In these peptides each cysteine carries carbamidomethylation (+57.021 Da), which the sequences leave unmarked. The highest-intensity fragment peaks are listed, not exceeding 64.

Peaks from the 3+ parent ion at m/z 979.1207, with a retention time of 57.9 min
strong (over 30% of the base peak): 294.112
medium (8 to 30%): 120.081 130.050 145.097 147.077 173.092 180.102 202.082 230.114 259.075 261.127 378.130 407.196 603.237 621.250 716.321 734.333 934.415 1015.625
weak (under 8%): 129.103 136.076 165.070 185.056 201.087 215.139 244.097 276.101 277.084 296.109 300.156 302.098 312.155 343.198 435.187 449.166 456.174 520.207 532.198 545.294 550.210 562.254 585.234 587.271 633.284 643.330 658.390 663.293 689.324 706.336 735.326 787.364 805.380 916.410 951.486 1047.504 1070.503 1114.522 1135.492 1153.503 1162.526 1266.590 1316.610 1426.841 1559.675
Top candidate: TAFDDAIAELDTLNEDSYKDSTLIM[+15.9949]Q
Estimated probability: 0.99
Monoisotopic mass: 2934.3328 Da
Mass error: +2.5 ppm
Share of listed intensity explained: 75%
Backbone bonds with an ion: 15 of 25
Source protein: 14-3-3 protein gamma (YWHAG, P61981)
Species: Homo sapiens
Precursor neutral mass: 2934.340 Da
Residues whose order the peaks leave open: T1-A2, F3-D4, T12-L13, N14-E15, D16-Y18, K19-L23
Identified fragments: y1 147.077, y2 294.112, y3 407.196, y8 951.486, y11 1316.610, y13 1559.675, b2 173.092, b4 435.187, b5 550.210, b6 621.250, b7 734.333, b8 805.380, b9 934.415, b10 1047.504, b11 1162.526, y1-17 130.050, y2-64 230.114, y2-18 276.101, y2-17 277.084, y3-64 343.198, b5-18 532.198, b6-18 603.237, b7-18 716.321, b8-18 787.364, b9-18 916.410, a2 145.097, a7 706.336, internal AE 201.087, internal TL 215.139, internal IM[+15.9949] 261.127, internal DAI 300.156, internal DDA 302.098, internal FDD 378.130, internal AFDD 449.166, imm(F) 120.081, imm(Y) 136.076

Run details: The sample originates from Homo sapiens. The peptide ions were fragmented by HCD.